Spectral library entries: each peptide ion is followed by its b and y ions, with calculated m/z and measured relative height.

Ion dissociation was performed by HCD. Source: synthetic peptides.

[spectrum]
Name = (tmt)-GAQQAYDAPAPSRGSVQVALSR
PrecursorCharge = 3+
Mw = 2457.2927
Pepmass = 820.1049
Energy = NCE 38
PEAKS
175.119 <310> y1; 262.151 <60> y2; 287.192 <110> b1; 358.229 <140> b2; 375.235 <30> y3
446.272 <50> y4; 486.287 <170> b3; 536.815 <10> y10^2; 545.341 <30> y5; 580.331 <10> y11^2
614.346 <160> b4; 628.857 <40> y12^2; 673.399 <20> y6; 685.383 <150> b5; 712.902 <60> y14^2
748.421 <999> y15^2; 771.897 <10> b13^2; 772.468 <10> y7; 805.934 <10> y16^2; 848.446 <30> b6
859.500 <10> y8; 887.466 <10> y17^2; 893.458 <20> b16^2; 916.521 <50> y9; 922.984 <20> y18^2
957.487 <60> b17^2; 963.473 <290> b7; 987.014 <20> y19^2; 1007.021 <30> b18^2; 1034.510 <60> b8
1042.540 <50> b19^2; 1051.043 <10> y20^2; 1142.598 <40> b21^2; 1202.600 <10> b10

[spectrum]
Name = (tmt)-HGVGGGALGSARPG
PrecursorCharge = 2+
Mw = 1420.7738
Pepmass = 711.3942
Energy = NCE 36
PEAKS
173.092 <383> y2; 367.229 <649> b1; 383.214 <233> b7^2; 400.230 <67> y4; 424.251 <350> b2
439.756 <83> b8^2; 468.267 <150> b9^2; 487.262 <200> y5; 523.319 <316> b3; 544.284 <83> y6
580.340 <83> b4; 625.352 <782> b12^2; 637.362 <83> b5; 694.383 <100> b6; 765.421 <216> b7
785.426 <133> y9; 842.448 <133> y10; 878.505 <117> b8; 899.469 <566> y11; 935.526 <83> b9
998.538 <316> y12; 1055.559 <999> y13

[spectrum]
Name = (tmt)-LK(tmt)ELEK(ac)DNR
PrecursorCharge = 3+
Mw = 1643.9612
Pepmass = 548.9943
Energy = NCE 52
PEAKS
175.119 <390> y1; 289.162 <999> y2; 343.254 <180> b1; 350.760 <50> b2^2; 404.189 <40> y3
415.281 <250> b3^2; 471.823 <50> b4^2; 536.344 <50> b5^2; 574.294 <80> y4; 700.512 <10> b2
703.337 <20> y5; 816.421 <30> y6; 829.555 <20> b3; 945.464 <20> y7

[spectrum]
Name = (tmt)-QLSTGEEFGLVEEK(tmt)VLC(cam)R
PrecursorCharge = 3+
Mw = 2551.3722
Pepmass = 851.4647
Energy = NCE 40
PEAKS
120.081 <539> imm(F); 175.119 <440> y1; 335.150 <150> y2; 358.229 <999> b1; 448.234 <170> y3
452.784 <230> y5^2; 471.313 <440> b2; 517.305 <150> y6^2; 547.302 <140> y4; 558.345 <340> b3
581.826 <70> y7^2; 631.360 <130> y8^2; 659.393 <270> b4; 687.902 <60> y9^2; 716.414 <380> b5
789.947 <180> y11^2; 845.457 <589> b6; 854.469 <90> y12^2; 904.560 <200> y5; 918.990 <30> y13^2
947.501 <150> y14^2; 974.499 <659> b7; 998.025 <70> y15^2; 1003.546 <100> b14^2; 1033.603 <250> y6
1041.541 <150> y16^2; 1053.080 <40> b15^2; 1098.083 <170> y17^2; 1109.622 <30> b16^2; 1121.568 <170> b8
1162.645 <410> y7; 1178.589 <430> b9; 1189.638 <130> b17^2; 1261.714 <290> y8; 1291.673 <130> b10
1374.798 <80> y9; 1390.742 <50> b11; 1431.819 <210> y10; 1519.784 <40> b12; 1578.888 <110> y11
1707.930 <60> y12; 1836.973 <30> y13; 1893.994 <30> y14

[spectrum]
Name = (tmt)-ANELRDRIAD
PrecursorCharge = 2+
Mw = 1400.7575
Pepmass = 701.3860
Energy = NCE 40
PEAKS
134.045 <60> y1; 205.082 <110> y2; 301.207 <300> b1; 415.250 <270> b2; 464.756 <340> b6^2
474.267 <939> y4; 542.807 <509> b7^2; 544.293 <739> b3; 589.294 <160> y5; 599.349 <230> b8^2
634.867 <999> b9^2; 657.377 <410> b4; 813.478 <120> b5; 928.505 <559> b6

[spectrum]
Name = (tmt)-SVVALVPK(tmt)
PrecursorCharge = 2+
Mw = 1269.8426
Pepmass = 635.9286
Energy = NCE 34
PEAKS
317.202 <150> b1; 376.276 <60> y1; 416.271 <230> b2; 473.328 <999> y2; 515.339 <240> b3
572.397 <180> y3; 586.376 <270> b4; 685.481 <100> y4; 699.460 <370> b5; 756.518 <140> y5
798.529 <380> b6; 855.586 <90> y6; 954.655 <20> y7

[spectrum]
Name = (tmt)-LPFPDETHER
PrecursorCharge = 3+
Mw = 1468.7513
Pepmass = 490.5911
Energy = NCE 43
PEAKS
175.119 <130> y1; 221.114 <40> y3^2; 271.638 <10> y4^2; 304.162 <60> y2; 343.254 <999> b1
440.307 <90> b2; 441.220 <70> y3; 542.268 <80> y4; 587.375 <140> b3; 671.311 <80> y5
786.338 <70> y6; 799.455 <10> b5; 883.390 <50> y7

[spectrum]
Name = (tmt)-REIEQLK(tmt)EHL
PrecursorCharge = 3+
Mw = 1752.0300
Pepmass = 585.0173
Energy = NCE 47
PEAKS
132.102 <470> y1; 193.639 <230> b1^2; 258.161 <420> b2^2; 269.161 <999> y2; 314.703 <90> b3^2
379.224 <589> b4^2; 386.271 <539> b1; 398.203 <90> y3; 443.253 <490> b5^2; 499.795 <160> b6^2
515.314 <340> b2; 628.398 <230> b3; 678.424 <150> b7^2; 755.461 <120> y4; 757.441 <549> b4
885.499 <270> b5; 998.583 <210> b6

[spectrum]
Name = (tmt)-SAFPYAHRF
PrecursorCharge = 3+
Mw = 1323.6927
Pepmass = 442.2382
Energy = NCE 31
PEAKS
166.086 <60> y1; 230.127 <30> y3^2; 265.645 <20> y4^2; 317.202 <90> b1; 322.187 <30> y2
388.239 <589> b2; 395.703 <50> y6^2; 459.246 <160> y3; 530.283 <539> y4; 535.308 <999> b3
693.347 <400> y5; 790.399 <200> y6; 795.424 <40> b5

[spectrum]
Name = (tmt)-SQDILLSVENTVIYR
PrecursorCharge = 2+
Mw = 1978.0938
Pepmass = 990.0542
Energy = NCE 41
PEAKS
175.119 <290> y1; 317.202 <150> b1; 338.182 <80> y2; 445.261 <170> b2; 451.266 <40> y3
550.335 <60> y4; 560.288 <999> b3; 651.382 <60> y5; 673.372 <400> b4; 765.425 <120> y6
786.456 <340> b5; 894.468 <30> y7; 899.540 <210> b6; 986.572 <120> b7; 993.536 <40> y8
1080.568 <120> y9; 1085.640 <20> b8; 1193.652 <80> y10; 1214.683 <50> b9; 1306.737 <100> y11
1419.821 <120> y12; 1534.848 <30> y13